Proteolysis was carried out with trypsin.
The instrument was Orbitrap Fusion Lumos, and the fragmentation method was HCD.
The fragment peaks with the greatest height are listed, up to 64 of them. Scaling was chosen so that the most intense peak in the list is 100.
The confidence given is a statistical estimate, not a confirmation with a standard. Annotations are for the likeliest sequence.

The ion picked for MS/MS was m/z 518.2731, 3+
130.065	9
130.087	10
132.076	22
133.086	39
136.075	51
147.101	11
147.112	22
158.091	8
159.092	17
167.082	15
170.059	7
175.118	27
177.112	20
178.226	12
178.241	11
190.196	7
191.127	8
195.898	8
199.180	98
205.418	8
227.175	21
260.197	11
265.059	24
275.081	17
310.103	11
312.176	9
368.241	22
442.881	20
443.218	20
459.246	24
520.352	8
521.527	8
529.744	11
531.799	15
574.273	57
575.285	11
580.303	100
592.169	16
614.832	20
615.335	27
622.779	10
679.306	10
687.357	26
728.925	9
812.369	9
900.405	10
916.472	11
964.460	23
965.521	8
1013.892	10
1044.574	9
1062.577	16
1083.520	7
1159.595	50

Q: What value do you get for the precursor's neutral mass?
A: The neutral mass is 1551.797 Da, from (m/z − 1.00728) × 3.

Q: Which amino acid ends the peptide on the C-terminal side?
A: Lysine, written K.

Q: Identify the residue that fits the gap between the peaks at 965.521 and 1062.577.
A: The spacing of 97.056 matches proline (P), whose residue mass is 97.053.

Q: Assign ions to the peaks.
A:
| m/z | ion |
|---|---|
| 147.112 | y1 +K |
| 260.197 | y2 +L |
| 520.352 | y4 +FL |
| 368.241 | y6^2 +SK |
| 965.521 | y8 +DD |
| 1062.577 | y9 +P |
| 531.799 | y9^2 |
| 442.881 | y11^3 +PS[Phospho] |
| 227.175 | b2 +II |
| 130.087 | y1-17 |
| 1044.574 | y9-18 |
| 614.832 | y11-98^2 |
| 199.180 | a2 |
| 443.218 | y11^3 iso1 |
| 615.335 | y11-98^2 iso1 |

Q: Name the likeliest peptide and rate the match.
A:
#1 IIPS[Phospho]PDDSKFLLK (firm, 99%)
Probable second peptide in the scan: NC[Carbamidomethyl]WQNYLDFHR, 3+, precursor 518.23. Ions: y1 175.118, b2 275.081, y2 312.176, y3 459.246, y4 574.273, y5 687.357, y7 964.460